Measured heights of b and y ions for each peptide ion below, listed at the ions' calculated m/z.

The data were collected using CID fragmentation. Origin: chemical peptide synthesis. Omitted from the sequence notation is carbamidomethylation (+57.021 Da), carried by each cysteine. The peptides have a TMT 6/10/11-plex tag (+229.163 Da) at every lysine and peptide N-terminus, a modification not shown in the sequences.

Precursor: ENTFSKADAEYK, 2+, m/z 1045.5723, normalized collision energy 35
{"mz": 359.213, "i": 40} = b1
{"mz": 376.276, "i": 130} = y1
{"mz": 473.256, "i": 40} = b2
{"mz": 539.339, "i": 310} = y2
{"mz": 574.303, "i": 50} = b3
{"mz": 583.335, "i": 10} = b6²⁺
{"mz": 641.874, "i": 20} = y7²⁺
{"mz": 668.382, "i": 70} = y3
{"mz": 676.367, "i": 230} = b8²⁺
{"mz": 685.390, "i": 30} = y8²⁺
{"mz": 711.885, "i": 20} = b9²⁺
{"mz": 721.372, "i": 90} = b4
{"mz": 739.419, "i": 999} = y4
{"mz": 758.924, "i": 50} = y9²⁺
{"mz": 776.406, "i": 120} = b10²⁺
{"mz": 808.404, "i": 50} = b5
{"mz": 809.448, "i": 70} = y10²⁺
{"mz": 854.446, "i": 150} = y5
{"mz": 857.938, "i": 130} = b11²⁺
{"mz": 866.470, "i": 320} = y11²⁺
{"mz": 925.483, "i": 150} = y6
{"mz": 1165.662, "i": 130} = b6
{"mz": 1236.699, "i": 130} = b7
{"mz": 1282.741, "i": 50} = y7
{"mz": 1351.726, "i": 979} = b8
{"mz": 1369.773, "i": 110} = y8
{"mz": 1422.763, "i": 50} = b9
{"mz": 1516.841, "i": 50} = y9
{"mz": 1551.806, "i": 190} = b10
{"mz": 1617.889, "i": 30} = y10
{"mz": 1714.869, "i": 90} = b11
{"mz": 1731.932, "i": 50} = y11

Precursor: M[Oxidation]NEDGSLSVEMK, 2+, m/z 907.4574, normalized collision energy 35
{"mz": 376.276, "i": 285} = y1
{"mz": 507.316, "i": 285} = y2
{"mz": 636.359, "i": 143} = y3
{"mz": 735.427, "i": 428} = y4
{"mz": 822.459, "i": 285} = y5
{"mz": 879.372, "i": 143} = b6
{"mz": 1079.488, "i": 999} = b8
{"mz": 1438.639, "i": 143} = b11

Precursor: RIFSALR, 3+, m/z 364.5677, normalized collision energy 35
{"mz": 175.119, "i": 350} = y1
{"mz": 180.124, "i": 30} = y3²⁺
{"mz": 193.639, "i": 200} = b1²⁺
{"mz": 223.640, "i": 20} = y4²⁺
{"mz": 250.181, "i": 30} = b2²⁺
{"mz": 288.203, "i": 280} = y2
{"mz": 297.174, "i": 20} = y5²⁺
{"mz": 323.716, "i": 40} = b3²⁺
{"mz": 367.232, "i": 40} = b4²⁺
{"mz": 386.271, "i": 50} = b1
{"mz": 402.750, "i": 569} = b5²⁺
{"mz": 446.272, "i": 729} = y4
{"mz": 459.292, "i": 999} = b6²⁺
{"mz": 499.355, "i": 10} = b2
{"mz": 593.341, "i": 140} = y5
{"mz": 706.425, "i": 50} = y6
{"mz": 804.493, "i": 90} = b5

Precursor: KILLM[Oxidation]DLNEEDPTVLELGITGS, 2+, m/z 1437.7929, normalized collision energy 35
{"mz": 547.309, "i": 50} = y6
{"mz": 587.428, "i": 120} = b1
{"mz": 676.351, "i": 70} = y7
{"mz": 700.512, "i": 70} = b2
{"mz": 789.435, "i": 70} = y8
{"mz": 813.596, "i": 120} = b3
{"mz": 888.504, "i": 180} = y9
{"mz": 894.995, "i": 959} = b11²⁺
{"mz": 926.680, "i": 150} = b4
{"mz": 943.521, "i": 10} = b12²⁺
{"mz": 989.551, "i": 20} = y10
{"mz": 994.045, "i": 280} = b13²⁺
{"mz": 1043.579, "i": 500} = b14²⁺
{"mz": 1073.716, "i": 90} = b5
{"mz": 1086.604, "i": 190} = y11
{"mz": 1100.121, "i": 549} = b15²⁺
{"mz": 1164.642, "i": 989} = b16²⁺
{"mz": 1188.743, "i": 440} = b6
{"mz": 1221.184, "i": 160} = b17²⁺
{"mz": 1249.695, "i": 999} = b18²⁺
{"mz": 1301.827, "i": 140} = b7
{"mz": 1306.237, "i": 110} = b19²⁺
{"mz": 1330.674, "i": 20} = y13
{"mz": 1356.761, "i": 230} = b20²⁺
{"mz": 1385.272, "i": 50} = b21²⁺
{"mz": 1415.870, "i": 110} = b8
{"mz": 1544.912, "i": 140} = b9
{"mz": 1573.759, "i": 30} = y15
{"mz": 1673.955, "i": 180} = b10
{"mz": 1686.843, "i": 30} = y16
{"mz": 1788.982, "i": 799} = b11
{"mz": 1801.870, "i": 10} = y17
{"mz": 1886.035, "i": 20} = b12
{"mz": 1987.082, "i": 30} = b13

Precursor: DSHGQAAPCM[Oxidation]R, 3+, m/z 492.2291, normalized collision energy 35
{"mz": 175.119, "i": 21} = y1
{"mz": 285.148, "i": 106} = b3²⁺
{"mz": 290.123, "i": 128} = y4²⁺
{"mz": 313.658, "i": 64} = b4²⁺
{"mz": 322.154, "i": 128} = y2
{"mz": 325.641, "i": 42} = y5²⁺
{"mz": 345.197, "i": 234} = b1
{"mz": 377.688, "i": 638} = b5²⁺
{"mz": 413.206, "i": 829} = b6²⁺
{"mz": 425.189, "i": 21} = y7²⁺
{"mz": 432.229, "i": 64} = b2
{"mz": 448.725, "i": 999} = b7²⁺
{"mz": 453.700, "i": 106} = y8²⁺
{"mz": 482.185, "i": 42} = y3
{"mz": 565.745, "i": 213} = y10²⁺
{"mz": 569.288, "i": 234} = b3
{"mz": 579.238, "i": 765} = y4
{"mz": 626.310, "i": 128} = b4
{"mz": 650.275, "i": 276} = y5
{"mz": 650.784, "i": 106} = b10²⁺
{"mz": 721.312, "i": 276} = y6
{"mz": 896.442, "i": 42} = b7
{"mz": 906.392, "i": 64} = y8

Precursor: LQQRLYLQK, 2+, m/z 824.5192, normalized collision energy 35
{"mz": 343.254, "i": 209} = b1
{"mz": 376.276, "i": 837} = y1
{"mz": 471.313, "i": 139} = b2
{"mz": 504.334, "i": 441} = y2
{"mz": 516.314, "i": 46} = b6²⁺
{"mz": 525.337, "i": 46} = y6²⁺
{"mz": 572.856, "i": 70} = b7²⁺
{"mz": 589.366, "i": 93} = y7²⁺
{"mz": 599.371, "i": 163} = b3
{"mz": 617.418, "i": 465} = y3
{"mz": 636.885, "i": 302} = b8²⁺
{"mz": 653.396, "i": 929} = y8²⁺
{"mz": 755.473, "i": 325} = b4
{"mz": 780.482, "i": 534} = y4
{"mz": 868.557, "i": 209} = b5
{"mz": 893.566, "i": 418} = y5
{"mz": 1031.620, "i": 325} = b6
{"mz": 1049.667, "i": 139} = y6
{"mz": 1144.704, "i": 441} = b7
{"mz": 1177.725, "i": 93} = y7
{"mz": 1272.763, "i": 999} = b8
{"mz": 1305.784, "i": 232} = y8

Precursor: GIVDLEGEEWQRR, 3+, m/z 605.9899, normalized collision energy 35
{"mz": 175.119, "i": 20} = y1
{"mz": 230.143, "i": 30} = y3²⁺
{"mz": 287.192, "i": 20} = b1
{"mz": 323.183, "i": 150} = y4²⁺
{"mz": 387.704, "i": 170} = y5²⁺
{"mz": 400.276, "i": 70} = b2
{"mz": 459.279, "i": 10} = y3
{"mz": 480.736, "i": 999} = y7²⁺
{"mz": 499.344, "i": 70} = b3
{"mz": 545.257, "i": 30} = y8²⁺
{"mz": 601.799, "i": 190} = y9²⁺
{"mz": 614.371, "i": 639} = b4
{"mz": 645.358, "i": 30} = y4
{"mz": 659.313, "i": 20} = y10²⁺
{"mz": 708.847, "i": 20} = y11²⁺
{"mz": 727.455, "i": 100} = b5
{"mz": 765.389, "i": 20} = y12²⁺
{"mz": 821.425, "i": 240} = b12²⁺
{"mz": 856.498, "i": 180} = b6
{"mz": 913.519, "i": 30} = b7
{"mz": 1042.562, "i": 50} = b8
{"mz": 1171.604, "i": 40} = b9